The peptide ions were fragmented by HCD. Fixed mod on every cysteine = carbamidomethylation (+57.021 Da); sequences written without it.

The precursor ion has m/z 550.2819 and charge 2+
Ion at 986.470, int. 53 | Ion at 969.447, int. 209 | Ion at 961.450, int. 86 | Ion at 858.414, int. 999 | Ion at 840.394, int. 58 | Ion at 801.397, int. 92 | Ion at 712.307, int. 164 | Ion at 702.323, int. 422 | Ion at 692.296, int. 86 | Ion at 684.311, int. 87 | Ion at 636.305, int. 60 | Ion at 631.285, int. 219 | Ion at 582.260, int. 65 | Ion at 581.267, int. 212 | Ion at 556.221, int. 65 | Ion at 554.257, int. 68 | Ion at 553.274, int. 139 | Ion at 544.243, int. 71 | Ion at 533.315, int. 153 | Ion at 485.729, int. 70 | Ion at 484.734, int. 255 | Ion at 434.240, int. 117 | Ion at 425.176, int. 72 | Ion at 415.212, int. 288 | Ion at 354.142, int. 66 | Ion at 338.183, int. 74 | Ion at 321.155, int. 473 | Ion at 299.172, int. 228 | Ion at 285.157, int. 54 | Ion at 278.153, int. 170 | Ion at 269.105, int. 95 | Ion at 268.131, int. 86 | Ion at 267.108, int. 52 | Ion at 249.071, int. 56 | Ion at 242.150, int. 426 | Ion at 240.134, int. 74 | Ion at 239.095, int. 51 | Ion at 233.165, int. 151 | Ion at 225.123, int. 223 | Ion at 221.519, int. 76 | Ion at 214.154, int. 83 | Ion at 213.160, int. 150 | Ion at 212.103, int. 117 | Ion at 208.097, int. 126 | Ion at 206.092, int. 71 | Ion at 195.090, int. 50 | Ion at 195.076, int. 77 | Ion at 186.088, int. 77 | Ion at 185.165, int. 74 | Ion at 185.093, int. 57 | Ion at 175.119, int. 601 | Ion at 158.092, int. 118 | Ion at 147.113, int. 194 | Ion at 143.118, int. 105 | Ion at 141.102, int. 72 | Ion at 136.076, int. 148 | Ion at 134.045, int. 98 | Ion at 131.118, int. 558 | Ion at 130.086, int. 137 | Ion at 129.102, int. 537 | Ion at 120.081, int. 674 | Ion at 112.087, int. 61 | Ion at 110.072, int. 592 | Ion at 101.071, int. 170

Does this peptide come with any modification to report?
No.

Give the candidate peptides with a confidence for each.
IQGVASEHMK
Estimated confidence: almost certain

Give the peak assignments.
mz,ion
101.071,immonium Q
110.072,immonium H
129.102,y_1-H2O
130.086,y_1-NH3
147.113,y_1
158.092,int(QG-CO)
186.088,int(QG)
214.154,a_2
225.123,b_2-NH3
242.150,b_2
267.108,int(EH)
269.105,int(HM)
278.153,y_2
285.157,int(QGV)
299.172,b_3
354.142,int(SEH)
415.212,y_3
425.176,int(ASEH)
484.734,y_9-H2O++
631.285,y_5
684.311,y_6-H2O
702.323,y_6
801.397,y_7
858.414,y_8
969.447,y_9-NH3
986.470,y_9

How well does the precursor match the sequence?
m/z calculated: 550.2819. Resulting error: +0.1 ppm.

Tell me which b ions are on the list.
b2 and b3.

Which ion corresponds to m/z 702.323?
m/z 702.323, ion y_6, the last 6 residues (ASEHMK), charge 1+.